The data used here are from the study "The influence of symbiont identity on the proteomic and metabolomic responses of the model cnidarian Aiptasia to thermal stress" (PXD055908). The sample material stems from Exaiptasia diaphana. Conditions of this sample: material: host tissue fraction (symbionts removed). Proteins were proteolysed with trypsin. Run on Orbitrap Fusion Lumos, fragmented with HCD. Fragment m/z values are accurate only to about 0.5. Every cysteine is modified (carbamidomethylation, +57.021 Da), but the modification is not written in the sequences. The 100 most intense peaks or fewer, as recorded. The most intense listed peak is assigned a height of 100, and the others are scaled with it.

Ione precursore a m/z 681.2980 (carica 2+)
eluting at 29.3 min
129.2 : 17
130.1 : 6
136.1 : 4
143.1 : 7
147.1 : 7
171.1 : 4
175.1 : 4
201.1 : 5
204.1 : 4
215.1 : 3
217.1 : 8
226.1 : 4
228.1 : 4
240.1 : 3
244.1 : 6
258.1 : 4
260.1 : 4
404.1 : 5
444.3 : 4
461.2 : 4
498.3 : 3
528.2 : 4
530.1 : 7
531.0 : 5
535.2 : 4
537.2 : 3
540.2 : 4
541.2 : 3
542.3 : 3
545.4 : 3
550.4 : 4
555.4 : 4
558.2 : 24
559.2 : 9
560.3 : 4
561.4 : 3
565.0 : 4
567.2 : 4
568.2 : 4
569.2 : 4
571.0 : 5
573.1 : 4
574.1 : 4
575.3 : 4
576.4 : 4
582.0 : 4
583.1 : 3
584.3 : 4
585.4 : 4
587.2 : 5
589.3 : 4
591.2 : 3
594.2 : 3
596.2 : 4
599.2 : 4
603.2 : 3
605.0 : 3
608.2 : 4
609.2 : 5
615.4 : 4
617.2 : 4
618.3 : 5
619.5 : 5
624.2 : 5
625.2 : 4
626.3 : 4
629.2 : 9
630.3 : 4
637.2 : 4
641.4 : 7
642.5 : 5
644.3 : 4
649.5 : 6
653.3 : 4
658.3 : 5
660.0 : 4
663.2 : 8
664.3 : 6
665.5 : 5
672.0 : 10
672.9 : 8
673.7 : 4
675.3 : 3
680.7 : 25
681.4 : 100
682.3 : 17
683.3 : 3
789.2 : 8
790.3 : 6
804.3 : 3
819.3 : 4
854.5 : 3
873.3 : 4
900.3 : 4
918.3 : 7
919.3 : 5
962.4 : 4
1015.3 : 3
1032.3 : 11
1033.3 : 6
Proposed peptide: TDINECAPGPCK
Probability: 0.99
Monoisotopic mass: 1360.5751 Da | Mass error: +4.6 ppm | Explained intensity: 21% | Cleavages seen: 9 of 11 | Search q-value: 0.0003 | Protein: EGF-like domain-containing protein (A0A913YL76) | Position in protein: 2684-2695 | Measured neutral mass: 1360.581 Da | Order taken from the database: T1-D2, P10-C11
Peak identities: [(147.1, "y1"), (217.1, "b2"), (404.1, "y3"), (461.2, "y4"), (540.2, "y5-H2O"), (558.2, "y5"), (559.2, "y5+i"), (573.1, "b5"), (629.2, "y6"), (630.3, "y6+i"), (672.0, "precursor-H2O(2+)"), (789.2, "y7"), (804.3, "b7"), (900.3, "y8-H2O"), (918.3, "y8"), (919.3, "y8+i"), (1032.3, "y9"), (1033.3, "y9+i")]